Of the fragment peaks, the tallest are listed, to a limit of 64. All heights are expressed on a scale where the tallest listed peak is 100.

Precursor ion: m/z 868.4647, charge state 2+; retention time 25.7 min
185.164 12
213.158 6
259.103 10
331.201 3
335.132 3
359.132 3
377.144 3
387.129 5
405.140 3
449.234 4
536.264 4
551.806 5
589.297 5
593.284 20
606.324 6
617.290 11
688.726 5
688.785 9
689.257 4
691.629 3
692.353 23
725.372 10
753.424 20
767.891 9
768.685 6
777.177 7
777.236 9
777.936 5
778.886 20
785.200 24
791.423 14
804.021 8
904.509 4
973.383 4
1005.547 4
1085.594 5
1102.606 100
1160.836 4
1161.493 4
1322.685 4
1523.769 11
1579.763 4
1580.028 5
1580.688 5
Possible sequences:
- LVSNGYPTLVVGSTGSGK | 99%
Elemental formula: C76H126N20O26; Explained intensity: 54%; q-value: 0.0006; Species: Spironucleus salmonicida; Precursor neutral mass: 1734.915 Da; Order taken from the database: L1-V2, S3-N4, G5-Y6, T14-K18
Fragment annotation:
449.234: y5+
536.264: y6+
593.284: y7+
692.353: y8+
791.423: y9+
904.509: y10+
1005.547: y11+
1102.606: y12+
551.806: y12++
1322.685: y14+
1523.769: y16+
213.158: b2+
617.290: b6-NH3+
185.164: a2+
259.103: int SNG
335.132: int NGY

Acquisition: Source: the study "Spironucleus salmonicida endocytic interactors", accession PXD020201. The sample is from Spironucleus salmonicida. Experimental condition: extract: native anti-HA co-immunoprecipitation eluate. Digestion: trypsin. MS instrument: Orbitrap Fusion Lumos.